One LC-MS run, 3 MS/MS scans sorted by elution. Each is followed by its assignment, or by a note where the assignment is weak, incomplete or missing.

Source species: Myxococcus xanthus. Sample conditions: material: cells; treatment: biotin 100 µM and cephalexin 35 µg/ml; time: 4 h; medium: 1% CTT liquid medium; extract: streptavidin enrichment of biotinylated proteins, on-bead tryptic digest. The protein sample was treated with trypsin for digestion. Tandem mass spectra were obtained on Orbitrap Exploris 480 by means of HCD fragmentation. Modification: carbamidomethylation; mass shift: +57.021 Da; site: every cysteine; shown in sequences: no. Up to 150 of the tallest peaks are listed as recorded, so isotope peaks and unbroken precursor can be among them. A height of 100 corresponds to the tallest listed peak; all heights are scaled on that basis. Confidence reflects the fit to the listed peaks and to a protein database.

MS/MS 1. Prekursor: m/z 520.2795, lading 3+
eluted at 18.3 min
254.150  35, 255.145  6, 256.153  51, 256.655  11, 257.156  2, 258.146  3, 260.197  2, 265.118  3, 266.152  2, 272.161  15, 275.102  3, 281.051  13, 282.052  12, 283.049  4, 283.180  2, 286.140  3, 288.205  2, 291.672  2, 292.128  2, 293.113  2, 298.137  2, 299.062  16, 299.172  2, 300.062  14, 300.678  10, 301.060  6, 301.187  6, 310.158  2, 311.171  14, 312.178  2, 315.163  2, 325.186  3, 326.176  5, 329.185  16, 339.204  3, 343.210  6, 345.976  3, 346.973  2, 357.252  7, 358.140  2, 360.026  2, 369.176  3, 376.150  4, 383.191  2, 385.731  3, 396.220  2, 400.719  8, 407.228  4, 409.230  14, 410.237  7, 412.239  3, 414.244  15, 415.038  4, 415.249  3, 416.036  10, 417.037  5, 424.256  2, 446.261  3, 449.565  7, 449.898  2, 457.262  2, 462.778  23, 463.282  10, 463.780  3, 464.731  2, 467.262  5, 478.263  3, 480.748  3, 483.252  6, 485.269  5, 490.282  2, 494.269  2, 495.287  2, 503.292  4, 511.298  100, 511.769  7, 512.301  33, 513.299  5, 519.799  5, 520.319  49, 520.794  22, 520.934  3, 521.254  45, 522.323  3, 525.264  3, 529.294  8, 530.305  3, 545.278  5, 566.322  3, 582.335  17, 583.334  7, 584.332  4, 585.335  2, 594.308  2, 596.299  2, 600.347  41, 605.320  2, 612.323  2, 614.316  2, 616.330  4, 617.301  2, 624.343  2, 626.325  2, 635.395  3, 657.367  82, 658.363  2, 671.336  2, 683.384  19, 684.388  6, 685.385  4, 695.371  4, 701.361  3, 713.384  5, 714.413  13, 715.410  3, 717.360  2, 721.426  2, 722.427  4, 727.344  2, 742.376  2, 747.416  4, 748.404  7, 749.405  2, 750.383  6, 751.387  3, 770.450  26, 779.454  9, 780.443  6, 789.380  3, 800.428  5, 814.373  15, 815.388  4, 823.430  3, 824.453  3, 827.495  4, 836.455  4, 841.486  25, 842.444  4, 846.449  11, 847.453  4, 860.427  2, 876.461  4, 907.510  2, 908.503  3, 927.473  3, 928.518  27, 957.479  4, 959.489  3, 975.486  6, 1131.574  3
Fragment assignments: 254.150 -> b3-H2O, 272.161 -> b3, 286.140 -> internal GLD, 301.187 -> a4, 311.171 -> b4-H2O, 329.185 -> b4, 582.335 -> b7-H2O, 583.334 -> b7-H2O 13C, 600.347 -> b7, 657.367 -> b8, 770.450 -> b9, 789.380 -> y6, 959.489 -> y8, 1131.574 -> y10
Likeliest peptide: TLGGVATGLDDEVRR 0.65; or something else 0.35

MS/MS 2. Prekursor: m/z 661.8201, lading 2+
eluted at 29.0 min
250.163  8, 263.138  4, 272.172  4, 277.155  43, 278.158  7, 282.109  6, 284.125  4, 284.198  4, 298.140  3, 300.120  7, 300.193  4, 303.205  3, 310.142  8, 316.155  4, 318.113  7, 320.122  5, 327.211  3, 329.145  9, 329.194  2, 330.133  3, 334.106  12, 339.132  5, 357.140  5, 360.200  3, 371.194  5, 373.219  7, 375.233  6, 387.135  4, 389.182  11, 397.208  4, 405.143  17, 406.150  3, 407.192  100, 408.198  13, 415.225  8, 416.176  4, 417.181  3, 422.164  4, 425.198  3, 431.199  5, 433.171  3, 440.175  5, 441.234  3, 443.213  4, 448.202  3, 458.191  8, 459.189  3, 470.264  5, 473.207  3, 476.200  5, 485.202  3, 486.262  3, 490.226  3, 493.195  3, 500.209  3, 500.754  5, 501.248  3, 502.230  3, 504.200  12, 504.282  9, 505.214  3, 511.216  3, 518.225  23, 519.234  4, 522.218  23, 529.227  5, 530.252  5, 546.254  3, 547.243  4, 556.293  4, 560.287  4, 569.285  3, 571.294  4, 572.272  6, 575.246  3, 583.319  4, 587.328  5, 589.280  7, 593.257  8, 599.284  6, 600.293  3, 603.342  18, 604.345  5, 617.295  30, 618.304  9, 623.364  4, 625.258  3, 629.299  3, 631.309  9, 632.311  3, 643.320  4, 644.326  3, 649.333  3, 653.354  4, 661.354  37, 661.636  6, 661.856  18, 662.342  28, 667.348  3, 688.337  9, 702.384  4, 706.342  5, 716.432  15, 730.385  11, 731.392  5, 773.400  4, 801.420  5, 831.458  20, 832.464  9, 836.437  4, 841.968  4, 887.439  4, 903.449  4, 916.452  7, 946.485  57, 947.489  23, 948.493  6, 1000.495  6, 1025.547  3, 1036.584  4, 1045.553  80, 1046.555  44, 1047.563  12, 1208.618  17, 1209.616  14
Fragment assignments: 575.246 -> b5-H2O, 593.257 -> b5, 599.284 -> y5-H2O, 617.295 -> y5, 618.304 -> y5 13C, 688.337 -> b6-H2O, 706.342 -> b6, 730.385 -> y6, 731.392 -> y6 13C
Likeliest peptide: AQYETIAEQNR 0.90
Modifications: none; Chemical formula: C55H87N17O21; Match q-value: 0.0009
Likely interfering peptide: IYVDDLVESIR (2+), giving 277.155 -> b2, 375.233 -> y3, 603.342 -> y5, 716.432 -> y6, 831.458 -> y7, 946.485 -> y8, 1045.553 -> y9, 1208.618 -> y10

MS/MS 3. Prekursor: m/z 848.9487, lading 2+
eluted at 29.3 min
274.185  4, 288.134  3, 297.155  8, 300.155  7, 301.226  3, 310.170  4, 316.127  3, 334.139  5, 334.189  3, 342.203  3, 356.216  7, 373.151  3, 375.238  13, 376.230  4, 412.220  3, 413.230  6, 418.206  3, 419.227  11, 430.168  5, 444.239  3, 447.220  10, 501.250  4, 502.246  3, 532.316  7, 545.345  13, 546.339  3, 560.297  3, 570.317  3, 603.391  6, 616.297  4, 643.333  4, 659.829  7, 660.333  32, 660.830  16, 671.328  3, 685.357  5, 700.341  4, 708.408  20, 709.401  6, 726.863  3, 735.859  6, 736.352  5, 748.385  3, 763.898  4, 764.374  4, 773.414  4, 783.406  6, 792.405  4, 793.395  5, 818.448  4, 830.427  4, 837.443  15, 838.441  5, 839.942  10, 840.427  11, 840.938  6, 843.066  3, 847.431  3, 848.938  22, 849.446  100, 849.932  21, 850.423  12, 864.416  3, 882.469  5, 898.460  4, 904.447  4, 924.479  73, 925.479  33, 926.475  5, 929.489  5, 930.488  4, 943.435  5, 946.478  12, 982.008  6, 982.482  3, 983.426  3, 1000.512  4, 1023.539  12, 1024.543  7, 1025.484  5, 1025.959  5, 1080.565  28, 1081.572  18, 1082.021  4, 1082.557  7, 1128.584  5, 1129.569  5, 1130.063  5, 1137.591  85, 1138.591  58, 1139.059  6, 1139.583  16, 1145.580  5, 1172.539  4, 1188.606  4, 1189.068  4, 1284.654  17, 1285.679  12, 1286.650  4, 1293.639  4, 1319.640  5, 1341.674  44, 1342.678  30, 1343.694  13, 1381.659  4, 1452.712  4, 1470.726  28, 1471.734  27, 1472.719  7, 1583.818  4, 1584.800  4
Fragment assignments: 274.185 -> y2, 300.155 -> internal LEG, 316.127 -> internal EGF-H2O, 334.139 -> internal EGF, 356.216 -> b3, 375.238 -> y3, 413.230 -> b4, 447.220 -> internal LEGF, 545.345 -> y5, 560.297 -> b5, 671.328 -> y13++, 708.408 -> y6, 726.863 -> y14-H2O++, 735.859 -> y14++, 773.414 -> b8, 783.406 -> y15-H2O++, 792.405 -> y15++, 837.443 -> y7, 838.441 -> y7 13C, 839.942 -> precursor-H2O++, 840.427 -> precursor-NH3++, 924.479 -> y8, 925.479 -> y8 13C, 926.475 -> y8 13C2, 1023.539 -> y9, 1024.543 -> y9 13C, 1080.565 -> y10, 1081.572 -> y10 13C, 1137.591 -> y11, 1138.591 -> y11 13C, 1284.654 -> y12, 1341.674 -> y13, 1342.678 -> y13 13C, 1452.712 -> y14-H2O, 1470.726 -> y14, 1471.734 -> y14 13C, 1583.818 -> y15
Likeliest peptide: ILEGFGGVSEYGITVR 0.99
Modifications: none; Chemical formula: C77H121N19O24; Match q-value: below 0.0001